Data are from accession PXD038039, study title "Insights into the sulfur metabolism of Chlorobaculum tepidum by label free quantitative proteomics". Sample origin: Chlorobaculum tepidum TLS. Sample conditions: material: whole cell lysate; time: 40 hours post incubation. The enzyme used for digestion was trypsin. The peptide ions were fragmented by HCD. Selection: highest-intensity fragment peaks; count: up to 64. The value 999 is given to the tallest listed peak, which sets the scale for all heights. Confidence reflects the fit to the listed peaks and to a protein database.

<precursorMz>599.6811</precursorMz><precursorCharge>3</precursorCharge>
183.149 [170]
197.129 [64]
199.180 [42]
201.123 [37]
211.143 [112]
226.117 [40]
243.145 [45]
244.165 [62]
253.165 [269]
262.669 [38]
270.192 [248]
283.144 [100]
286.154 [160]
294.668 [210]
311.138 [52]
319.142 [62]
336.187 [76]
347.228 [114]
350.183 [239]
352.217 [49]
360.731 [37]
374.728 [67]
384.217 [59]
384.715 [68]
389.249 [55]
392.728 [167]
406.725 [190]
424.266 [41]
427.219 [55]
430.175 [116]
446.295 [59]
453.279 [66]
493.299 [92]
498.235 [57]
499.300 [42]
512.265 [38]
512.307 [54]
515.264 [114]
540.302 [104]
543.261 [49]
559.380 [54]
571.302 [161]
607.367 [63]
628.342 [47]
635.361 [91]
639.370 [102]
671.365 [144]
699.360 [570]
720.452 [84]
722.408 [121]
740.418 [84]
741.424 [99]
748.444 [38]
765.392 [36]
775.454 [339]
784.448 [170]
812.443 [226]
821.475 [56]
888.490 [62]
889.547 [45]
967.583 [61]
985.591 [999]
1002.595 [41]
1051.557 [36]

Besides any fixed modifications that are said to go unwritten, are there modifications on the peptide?
Affirmative: oxidation on M5.

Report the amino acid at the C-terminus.
K, that is, lysine.

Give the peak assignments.
347.228 y(3)+ +TVK, 446.295 y(4)+ +V, 559.380 y(5)+ +L, 775.454 y(7)+ +SE, 985.591 y(9)+ +PL, 493.299 y(9)++, 270.192 b(2)+ +LR, 424.266 b(4)+ +PG, 571.302 b(5)+ +M(+15.99), 286.154 b(5)++, 699.360 b(6)+ +Q, 350.183 b(6)++, 812.443 b(7)+ +I, 406.725 b(7)++, 967.583 y(9)-H2O+, 253.165 b(2)-NH3+, 635.361 b(6)-CH4SO+, 748.444 b(7)-CH4SO+, 671.365 a(6)+, 784.448 a(7)+, 183.149 internal IP-CO, 201.123 internal LS, 211.143 internal IP, 427.219 internal PLSE, 430.175 internal PGM(+15.99)Q, 540.302 internal PLSEL, 543.261 internal PGM(+15.99)QI, 639.370 internal PLSELV

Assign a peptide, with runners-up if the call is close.
- LRPGM(+15.99)QIPLSELVTVK (prob. 99%)

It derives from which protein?
AcrB/AcrD/AcrF family protein (CT2047, Q8KAV4), residues 813 to 828.

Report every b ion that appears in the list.
b2, b4, b5, b6 and b7.